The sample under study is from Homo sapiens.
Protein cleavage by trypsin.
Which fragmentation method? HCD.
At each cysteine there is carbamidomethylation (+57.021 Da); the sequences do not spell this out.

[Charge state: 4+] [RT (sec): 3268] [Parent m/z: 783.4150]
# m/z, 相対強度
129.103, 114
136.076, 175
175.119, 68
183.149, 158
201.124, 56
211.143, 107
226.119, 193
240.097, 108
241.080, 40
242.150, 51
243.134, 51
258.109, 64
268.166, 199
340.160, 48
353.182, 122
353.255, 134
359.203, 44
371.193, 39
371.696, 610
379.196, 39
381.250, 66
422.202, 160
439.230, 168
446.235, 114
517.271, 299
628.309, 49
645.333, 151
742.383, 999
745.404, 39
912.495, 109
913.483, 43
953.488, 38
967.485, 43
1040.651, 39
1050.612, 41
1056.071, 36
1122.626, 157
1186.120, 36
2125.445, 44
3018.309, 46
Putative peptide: GPGQVPTATSALSLELQEVEPLGLPQASPSR isolated at M+1, probability 0.80; or GPGQVPTATSALSLELQ(deam)EVEPLGLPQASPSR, probability 0.10
Protein: Enhancer of mRNA-decapping protein 4 (EDC4, Q6P2E9) | Protein positions: 696-726 | Taxon: Homo sapiens
Assignments (first sequence):
  742.383 y7
  371.696 y7++
  517.271 y5
  268.166 internal PLG
  226.119 internal PQ
  439.230 b5
  422.202 b5-NH3
  183.149 internal PL-CO
  1122.626 y11
  645.333 y6
  353.182 internal ELQ-H2O
  446.235 y4
  912.495 y9
  240.097 internal QE-H2O
  211.143 internal PL
  175.119 y1
  381.250 internal PLGL
  258.109 internal QE
  201.124 internal LS
  243.134 internal LE
  242.150 internal LQ
  628.309 y6-NH3
  340.160 b4
  359.203 y3
  967.485 b11
  371.193 internal ELQ